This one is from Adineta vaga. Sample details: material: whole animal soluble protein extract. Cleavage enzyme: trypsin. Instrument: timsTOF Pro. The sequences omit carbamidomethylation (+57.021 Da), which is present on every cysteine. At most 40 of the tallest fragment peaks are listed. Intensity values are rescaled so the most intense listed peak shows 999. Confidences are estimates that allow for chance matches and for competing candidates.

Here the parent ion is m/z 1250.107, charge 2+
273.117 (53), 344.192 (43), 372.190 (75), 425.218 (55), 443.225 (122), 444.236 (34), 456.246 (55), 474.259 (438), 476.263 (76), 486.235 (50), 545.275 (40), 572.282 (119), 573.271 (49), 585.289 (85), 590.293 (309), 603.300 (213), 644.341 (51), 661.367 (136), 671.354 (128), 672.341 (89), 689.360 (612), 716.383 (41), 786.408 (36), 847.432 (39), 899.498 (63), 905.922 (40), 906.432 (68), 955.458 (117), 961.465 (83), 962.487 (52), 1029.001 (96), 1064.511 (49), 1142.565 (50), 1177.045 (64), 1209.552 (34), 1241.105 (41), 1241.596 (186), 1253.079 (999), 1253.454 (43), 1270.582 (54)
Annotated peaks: y4 (474.26), y5 +E (603.30), y6 +I (716.38), y7 +M (847.43), y8 +N (961.47), y11 +HGD (1270.58), y16(2+) (905.92), y17(2+) +V (955.46), y18(2+) +F (1029.00), y19(2+) +A (1064.51), y21(2+) +GV (1142.57), b3 +SQG (273.12), b4 +V (372.19), b5 +A (443.23), b6 +F (590.29), b7 +V (689.36), b8 +P (786.41), b9 +I (899.50), b22(2+) (1177.05), y4-H2O (456.25), y5-H2O (585.29), b5-H2O (425.22), b6-H2O (572.28), b6-NH3 (573.27), b7-H2O (671.35), b7-NH3 (672.34), a4 (344.19), a7 (661.37), p-H2O(2+) (1241.11), p-NH3(2+) (1241.60)
Candidate: SQGVAFVPISGWHGDNMIEPTEK (prob. 99%)
Modified residues: none; Elemental formula: C111H167N29O35S; Bonds covered: 15 of 22; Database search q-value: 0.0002; Measured neutral mass: 2498.199 Da